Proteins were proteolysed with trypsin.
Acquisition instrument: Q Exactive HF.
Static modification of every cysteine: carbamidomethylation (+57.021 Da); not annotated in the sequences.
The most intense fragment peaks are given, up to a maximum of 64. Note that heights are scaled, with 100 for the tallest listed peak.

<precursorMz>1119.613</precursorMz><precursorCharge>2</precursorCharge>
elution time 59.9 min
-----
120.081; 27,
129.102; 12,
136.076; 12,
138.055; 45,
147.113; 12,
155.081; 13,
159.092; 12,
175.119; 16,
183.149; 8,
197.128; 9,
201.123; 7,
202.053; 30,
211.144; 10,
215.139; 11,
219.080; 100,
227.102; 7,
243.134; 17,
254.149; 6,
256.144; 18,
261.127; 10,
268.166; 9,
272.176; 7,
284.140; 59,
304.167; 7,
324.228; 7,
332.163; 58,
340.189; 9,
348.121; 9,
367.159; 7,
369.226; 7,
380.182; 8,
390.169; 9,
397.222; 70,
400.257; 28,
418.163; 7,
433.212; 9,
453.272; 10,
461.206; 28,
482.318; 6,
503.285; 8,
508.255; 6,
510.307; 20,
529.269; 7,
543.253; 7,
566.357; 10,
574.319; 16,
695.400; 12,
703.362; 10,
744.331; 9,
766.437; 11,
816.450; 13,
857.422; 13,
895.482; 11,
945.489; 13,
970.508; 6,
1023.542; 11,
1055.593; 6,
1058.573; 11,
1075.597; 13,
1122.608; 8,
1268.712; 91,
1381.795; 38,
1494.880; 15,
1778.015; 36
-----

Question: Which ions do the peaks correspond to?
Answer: {"219.080": "b2+", "1268.712": "y11+", "397.222": "internal PWI", "284.140": "internal PW", "332.163": "b3+", "1381.795": "y12+", "1778.015": "y15+", "461.206": "b4+", "510.307": "internal PWII", "256.144": "internal PW-CO", "243.134": "internal LE", "574.319": "y5+", "1494.880": "y13+", "945.489": "y8+", "857.422": "b7+", "155.081": "b2-CH4SO+", "816.450": "y7+", "159.092": "immonium W", "129.102": "y1-H2O+", "695.400": "internal PLLEIE", "147.113": "y1+", "215.139": "internal LE-CO", "1058.573": "y9+", "703.362": "y6+", "211.144": "internal IP", "261.127": "internal M(+15.99)L", "453.272": "internal PLLE", "566.357": "internal PLLEI", "433.212": "a4+", "390.169": "internal M(+15.99)LE", "268.166": "b3-CH4SO+", "340.189": "internal LEP", "503.285": "y4+", "183.149": "internal IP-CO", "304.167": "a3+", "227.102": "internal EP", "324.228": "internal IIP", "970.508": "b8+"}

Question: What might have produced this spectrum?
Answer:
#1 AM(+15.99)LEPWIIPLLEIEAEQVK	high

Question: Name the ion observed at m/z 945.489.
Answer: Identity of m/z 945.489: y8+ - the last 8 residues (EIEAEQVK), charge 1+.

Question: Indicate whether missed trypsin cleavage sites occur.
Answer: The peptide contains none.

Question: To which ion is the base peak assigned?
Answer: m/z 219.080 = b2+; the first 2 residues (AM), charge 1+.

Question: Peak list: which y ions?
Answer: y1, y4, y5, y6, y7, y8, y9, y11, y12, y13 and y15.